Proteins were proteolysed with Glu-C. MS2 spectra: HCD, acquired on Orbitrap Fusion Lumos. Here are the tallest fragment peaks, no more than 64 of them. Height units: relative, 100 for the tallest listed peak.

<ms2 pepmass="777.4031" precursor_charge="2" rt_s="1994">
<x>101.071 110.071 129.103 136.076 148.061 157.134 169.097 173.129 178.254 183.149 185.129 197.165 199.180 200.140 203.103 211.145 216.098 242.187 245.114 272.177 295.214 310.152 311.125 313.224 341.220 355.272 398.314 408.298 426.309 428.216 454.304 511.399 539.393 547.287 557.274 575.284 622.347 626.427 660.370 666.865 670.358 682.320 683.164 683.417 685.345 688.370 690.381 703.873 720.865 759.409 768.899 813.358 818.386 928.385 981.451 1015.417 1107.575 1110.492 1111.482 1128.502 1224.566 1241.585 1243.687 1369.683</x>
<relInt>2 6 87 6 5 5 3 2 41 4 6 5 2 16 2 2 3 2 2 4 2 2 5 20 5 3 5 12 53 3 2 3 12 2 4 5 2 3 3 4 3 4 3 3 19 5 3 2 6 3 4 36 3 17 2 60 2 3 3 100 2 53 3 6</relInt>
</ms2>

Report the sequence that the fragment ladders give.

The precursor's neutral mass is 1552.792 Da, given m/z 777.4031 and charge 2+.

For the y series, read from the C-terminus and start from water plus a proton (19.018):
y1 148.061: +129.043 = E
y2 311.125: +163.064 = Y
y ion 682.320: +371.195 = a gap (residues unknown)
y ion 813.358: +131.038 = M
y ion 928.385: +115.027 = D
y ion 1015.417: +87.032 = S
y ion 1128.502: +113.085 = L/I
y ion 1241.585: +113.083 = L/I
y ion 1369.683: +128.098 = K
Beyond the last y ion, up to the whole peptide (MH+): 184.12 = a gap consistent with A + L/I

b series, reading in from the N-terminus, initial value a proton (1.007):
b2 185.129: +184.122 = a gap consistent with A + L/I
b3 313.224: +128.095 = K
b4 426.309: +113.085 = L/I
b5 539.393: +113.084 = L/I
b6 626.427: +87.034 = S
b ion 1243.687: +617.260 = a gap (residues unknown)
How far from the last b ion to MH+ minus water? 292.10 = a gap consistent with E + Y

So far the sequence reads [gap 184.122]KLLSDM[gap 371.195]YE, with masses in place of the unread parts. Each L may be isoleucine.

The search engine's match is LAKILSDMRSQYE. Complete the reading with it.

LA accounts for the 184.122 gap (calc. 184.121).
RSQ accounts for the 371.195 gap (calc. 371.192).
Peptide mass: 1552.792 Da (calculated).

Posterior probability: 99%
Fragment annotation:
148.061  y1
311.125  y2
682.320  y5
813.358  y6
928.385  y7
1015.417  y8
1128.502  y9
1241.585  y10
1369.683  y11
685.345  y11++
720.865  y12++
185.129  b2
313.224  b3
426.309  b4
539.393  b5
626.427  b6
1243.687  b11
622.347  b11++
703.873  b12++
1110.492  y9-H2O
1111.482  y9-NH3
1224.566  y10-NH3
295.214  b3-H2O
408.298  b4-H2O
157.134  a2
398.314  a4
511.399  a5
768.899  parent-NH3++
200.140  internal AK
216.098  internal SQ
242.187  internal KI
355.272  internal KIL
101.071  immonium Q
136.076  immonium Y